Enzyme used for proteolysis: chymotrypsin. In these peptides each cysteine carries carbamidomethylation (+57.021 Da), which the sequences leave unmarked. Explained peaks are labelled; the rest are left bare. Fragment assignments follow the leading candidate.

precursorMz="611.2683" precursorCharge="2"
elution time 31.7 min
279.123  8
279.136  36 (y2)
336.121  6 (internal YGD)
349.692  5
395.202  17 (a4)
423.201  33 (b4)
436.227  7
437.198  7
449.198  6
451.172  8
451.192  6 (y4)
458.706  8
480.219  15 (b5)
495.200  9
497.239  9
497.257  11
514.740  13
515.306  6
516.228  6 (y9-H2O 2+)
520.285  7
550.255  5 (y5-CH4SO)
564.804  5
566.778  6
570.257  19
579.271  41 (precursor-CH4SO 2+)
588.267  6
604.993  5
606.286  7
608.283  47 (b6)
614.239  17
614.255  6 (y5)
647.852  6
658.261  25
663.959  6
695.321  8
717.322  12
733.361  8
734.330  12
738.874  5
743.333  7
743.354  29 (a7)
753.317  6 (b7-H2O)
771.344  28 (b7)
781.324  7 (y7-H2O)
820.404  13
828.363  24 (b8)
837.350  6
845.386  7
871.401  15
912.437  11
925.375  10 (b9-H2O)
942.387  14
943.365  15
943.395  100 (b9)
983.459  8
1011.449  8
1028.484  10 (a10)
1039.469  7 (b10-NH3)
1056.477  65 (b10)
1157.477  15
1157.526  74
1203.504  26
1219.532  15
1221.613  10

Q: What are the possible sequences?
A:
* GDIHGQYGDLM[+15.9949] [near certain]

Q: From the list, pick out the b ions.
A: b4, b5, b6, b7, b8, b9 and b10.

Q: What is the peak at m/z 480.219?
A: Ion: b5. m/z: 480.219. Corresponds to the first 5 residues (GDIHG), charge 1+.

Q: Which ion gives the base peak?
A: Peak m/z 943.395 -> b9: the first 9 residues (GDIHGQYGD), charge 1+.

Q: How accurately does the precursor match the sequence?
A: Expected m/z 611.2639; deviation +7.2 ppm.